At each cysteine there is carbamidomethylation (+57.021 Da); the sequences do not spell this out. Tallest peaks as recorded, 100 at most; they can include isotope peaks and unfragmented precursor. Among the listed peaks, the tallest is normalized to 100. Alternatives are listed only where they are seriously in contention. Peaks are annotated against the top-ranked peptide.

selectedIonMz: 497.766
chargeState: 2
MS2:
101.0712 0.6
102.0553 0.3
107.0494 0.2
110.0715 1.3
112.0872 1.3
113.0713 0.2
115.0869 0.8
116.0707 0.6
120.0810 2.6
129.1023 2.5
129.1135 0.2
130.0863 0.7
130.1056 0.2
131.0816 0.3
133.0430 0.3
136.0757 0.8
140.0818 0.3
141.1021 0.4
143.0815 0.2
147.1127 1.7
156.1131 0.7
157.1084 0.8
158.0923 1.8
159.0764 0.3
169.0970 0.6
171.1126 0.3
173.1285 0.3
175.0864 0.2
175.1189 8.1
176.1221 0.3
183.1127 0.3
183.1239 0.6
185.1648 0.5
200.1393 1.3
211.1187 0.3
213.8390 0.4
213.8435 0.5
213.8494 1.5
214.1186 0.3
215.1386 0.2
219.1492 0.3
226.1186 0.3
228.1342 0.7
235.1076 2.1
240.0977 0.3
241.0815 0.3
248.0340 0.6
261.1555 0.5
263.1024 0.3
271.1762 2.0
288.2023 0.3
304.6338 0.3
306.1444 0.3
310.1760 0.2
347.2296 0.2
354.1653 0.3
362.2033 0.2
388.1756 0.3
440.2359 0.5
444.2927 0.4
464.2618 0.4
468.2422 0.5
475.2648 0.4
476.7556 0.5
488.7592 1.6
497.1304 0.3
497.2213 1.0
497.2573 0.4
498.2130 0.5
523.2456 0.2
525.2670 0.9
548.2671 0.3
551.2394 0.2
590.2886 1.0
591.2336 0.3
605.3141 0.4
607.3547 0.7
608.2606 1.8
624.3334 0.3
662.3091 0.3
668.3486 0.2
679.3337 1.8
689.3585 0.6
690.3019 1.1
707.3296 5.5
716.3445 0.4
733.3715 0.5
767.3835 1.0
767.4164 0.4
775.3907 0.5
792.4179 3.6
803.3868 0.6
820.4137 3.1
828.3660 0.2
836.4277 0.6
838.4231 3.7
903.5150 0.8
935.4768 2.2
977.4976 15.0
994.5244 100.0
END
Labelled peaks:
m/z 112.0872: Imm-R-NH3
m/z 129.1135: a1
m/z 133.0430: Imm-C(cam)
m/z 136.0757: Imm-Y
m/z 157.1084: y1-H2O
m/z 158.0923: y1-NH3
m/z 175.1189: y1
m/z 176.1221: y1 M+1
m/z 211.1187: b2-NH3
m/z 271.1762: y2-NH3
m/z 288.2023: y2
m/z 304.6338: b5++
m/z 354.1653: b6++
m/z 388.1756: b3
m/z 444.2927: y4
m/z 488.7592: prec-H2O++
m/z 523.2456: a4
m/z 551.2394: b4
m/z 591.2336: b5-NH3
m/z 607.3547: y5
m/z 608.2606: b5
m/z 679.3337: a6
m/z 690.3019: b6-NH3
m/z 707.3296: b6
m/z 767.3835: y6
m/z 792.4179: a7
m/z 803.3868: b7-NH3
m/z 820.4137: b7
m/z 838.4231: y7
m/z 994.5244: prec
Candidates:
1) RACYGVLR: confident, 99%
PTMs: only the fixed ones
Chemical formula: C42H71N15O11S
Cleavages seen: 7 of 7
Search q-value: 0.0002
Precursor neutral mass: 993.517 Da
Residues the ladder does not order: none

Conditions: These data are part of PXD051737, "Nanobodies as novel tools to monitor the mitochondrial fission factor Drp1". Species sampled: Homo sapiens. Experimental condition: strain: U2OS; material: cell lysate pull-down (bound fraction); extract: nanotrap immunoprecipitation. Proteolysis: trypsin. The instrument used was Q Exactive HF. Fragments with a clear isotope pattern were recalculated as singly charged ions.